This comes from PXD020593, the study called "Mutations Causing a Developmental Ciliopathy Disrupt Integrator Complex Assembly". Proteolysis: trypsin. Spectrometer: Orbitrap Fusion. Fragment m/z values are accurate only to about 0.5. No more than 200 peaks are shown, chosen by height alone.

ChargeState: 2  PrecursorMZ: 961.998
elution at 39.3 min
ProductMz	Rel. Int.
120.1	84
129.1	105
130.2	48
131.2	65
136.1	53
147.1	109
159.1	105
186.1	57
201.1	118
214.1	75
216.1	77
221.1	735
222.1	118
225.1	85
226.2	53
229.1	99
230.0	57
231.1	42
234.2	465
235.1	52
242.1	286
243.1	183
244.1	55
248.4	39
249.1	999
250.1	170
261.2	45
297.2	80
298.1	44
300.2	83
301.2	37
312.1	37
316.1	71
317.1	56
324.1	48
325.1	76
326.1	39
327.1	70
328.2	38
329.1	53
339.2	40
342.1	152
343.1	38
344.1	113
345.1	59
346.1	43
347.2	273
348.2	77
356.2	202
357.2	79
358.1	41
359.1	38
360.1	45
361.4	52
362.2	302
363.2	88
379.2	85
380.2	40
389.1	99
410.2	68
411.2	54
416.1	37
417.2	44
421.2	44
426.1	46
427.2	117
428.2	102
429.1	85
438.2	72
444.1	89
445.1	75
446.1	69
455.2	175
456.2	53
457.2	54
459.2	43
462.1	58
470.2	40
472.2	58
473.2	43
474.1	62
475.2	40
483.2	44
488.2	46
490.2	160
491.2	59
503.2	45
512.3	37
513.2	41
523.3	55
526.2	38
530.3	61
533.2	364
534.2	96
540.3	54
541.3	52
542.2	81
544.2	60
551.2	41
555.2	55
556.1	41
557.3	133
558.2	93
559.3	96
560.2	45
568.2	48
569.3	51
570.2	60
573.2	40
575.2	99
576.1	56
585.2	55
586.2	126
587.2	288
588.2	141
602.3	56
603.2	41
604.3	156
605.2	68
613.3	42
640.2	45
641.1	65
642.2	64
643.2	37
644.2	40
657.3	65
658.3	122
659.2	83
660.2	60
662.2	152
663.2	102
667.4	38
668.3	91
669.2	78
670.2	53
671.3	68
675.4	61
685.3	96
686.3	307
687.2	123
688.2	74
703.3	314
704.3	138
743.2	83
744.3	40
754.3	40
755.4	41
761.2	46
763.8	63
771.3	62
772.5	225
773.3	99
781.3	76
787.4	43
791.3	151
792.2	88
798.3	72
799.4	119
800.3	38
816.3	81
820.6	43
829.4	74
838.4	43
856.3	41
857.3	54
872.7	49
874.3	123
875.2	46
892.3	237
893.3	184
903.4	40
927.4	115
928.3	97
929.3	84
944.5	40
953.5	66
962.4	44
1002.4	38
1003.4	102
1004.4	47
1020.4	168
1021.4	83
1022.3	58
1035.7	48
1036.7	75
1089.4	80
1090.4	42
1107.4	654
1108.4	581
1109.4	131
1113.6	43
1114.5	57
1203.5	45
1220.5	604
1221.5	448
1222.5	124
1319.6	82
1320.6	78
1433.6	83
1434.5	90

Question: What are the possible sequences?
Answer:
  TFLQNVLSQTEEWLSK | confident, 99%

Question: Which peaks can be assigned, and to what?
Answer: 147.1 is y1 | 234.2 is y2 | 347.2 is y3 | 533.2 is y4 | 662.2 is y5 | 791.3 is y6 | 892.3 is y7 | 1020.4 is y8 | 1107.4 is y9 | 1220.5 is y10 | 1319.6 is y11 | 1433.6 is y12 | 249.1 is b2 | 362.2 is b3 | 490.2 is b4 | 604.3 is b5 | 703.3 is b6 | 816.3 is b7 | 903.4 is b8 | 129.1 is y1-H2O | 216.1 is y2-H2O | 329.1 is y3-H2O | 1002.4 is y8-H2O | 1003.4 is y8-NH3 | 344.1 is b3-H2O | 472.2 is b4-H2O | 586.2 is b5-H2O | 587.2 is b5-NH3 | 685.3 is b6-H2O | 686.3 is b6-NH3 | 798.3 is b7-H2O | 799.4 is b7-NH3 | 1114.5 is b10-H2O | 221.1 is a2 | 462.1 is a4 | 675.4 is a6 | 120.1 is Imm-F | 159.1 is Imm-W | 363.2 is b3 isotope | 491.2 is b4 isotope | 534.2 is y4 isotope | 588.2 is b5-NH3 isotope | 605.2 is b5 isotope | 687.2 is b6-NH3 isotope | 704.3 is b6 isotope | 792.2 is y6 isotope | 800.3 is b7-NH3 isotope | 1004.4 is y8-NH3 isotope | 1021.4 is y8 isotope | 1108.4 is y9 isotope | 1221.5 is y10 isotope | 1320.6 is y11 isotope | 1434.5 is y12 isotope

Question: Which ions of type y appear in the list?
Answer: y1, y2, y3, y4, y5, y6, y7, y8, y9, y10, y11 and y12.

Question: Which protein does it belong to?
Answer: Mitotic spindle assembly checkpoint protein MAD2A (mad2, Q9VRQ2, Drosophila melanogaster), residues 63 to 78.

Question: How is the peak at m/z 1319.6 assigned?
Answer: That peak, m/z 1319.6, is y11: the last 11 residues (VLSQTEEWLSK), charge 1+.